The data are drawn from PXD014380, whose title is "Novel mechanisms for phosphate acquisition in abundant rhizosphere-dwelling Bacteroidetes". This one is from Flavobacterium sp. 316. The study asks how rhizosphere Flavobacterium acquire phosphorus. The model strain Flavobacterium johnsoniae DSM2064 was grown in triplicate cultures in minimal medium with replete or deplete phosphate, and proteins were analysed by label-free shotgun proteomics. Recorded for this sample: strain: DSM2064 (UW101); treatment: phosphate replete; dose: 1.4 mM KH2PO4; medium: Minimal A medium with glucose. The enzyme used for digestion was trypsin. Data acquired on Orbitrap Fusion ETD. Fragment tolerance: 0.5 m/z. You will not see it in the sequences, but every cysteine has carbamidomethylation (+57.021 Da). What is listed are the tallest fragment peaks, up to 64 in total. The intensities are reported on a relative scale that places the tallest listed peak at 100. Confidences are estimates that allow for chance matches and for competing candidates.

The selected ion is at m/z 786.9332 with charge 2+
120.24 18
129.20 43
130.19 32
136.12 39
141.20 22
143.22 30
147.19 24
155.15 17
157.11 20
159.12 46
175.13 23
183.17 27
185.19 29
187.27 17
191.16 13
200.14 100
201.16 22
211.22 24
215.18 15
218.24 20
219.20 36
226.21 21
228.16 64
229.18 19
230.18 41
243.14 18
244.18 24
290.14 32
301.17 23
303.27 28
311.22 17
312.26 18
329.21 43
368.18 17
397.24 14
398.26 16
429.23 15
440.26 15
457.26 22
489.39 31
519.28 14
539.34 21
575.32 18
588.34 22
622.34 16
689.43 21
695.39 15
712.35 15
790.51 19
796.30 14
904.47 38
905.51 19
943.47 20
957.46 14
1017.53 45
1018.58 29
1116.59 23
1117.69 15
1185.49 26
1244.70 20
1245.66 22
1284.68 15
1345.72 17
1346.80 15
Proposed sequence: NLTGAVINTTVNDLK, probability 0.99
PTMs: none | Calculated mass: 1571.8519 Da | Matched intensity: 49% | Bonds covered: 10 of 14 | Neutral mass: 1571.852 Da
Matched peaks: 129.20 y1-H2O, 147.19 y1, 200.14 a2, 211.22 b2-NH3, 228.16 b2, 243.14 y2-NH3, 301.17 a3, 311.22 b3-H2O, 312.26 b3-NH3, 329.21 b3, 368.18 b4-H2O, 429.23 a5, 440.26 b5-NH3, 457.26 b5, 489.39 y4, 539.34 b6-NH3, 588.34 y5, 689.43 y6, 790.51 y7, 904.47 y8, 905.51 y8 isotope, 1017.53 y9, 1018.58 y9 isotope, 1116.59 y10, 1117.69 y10 isotope, 1244.70 y12, 1345.72 y13, 1346.80 y13 isotope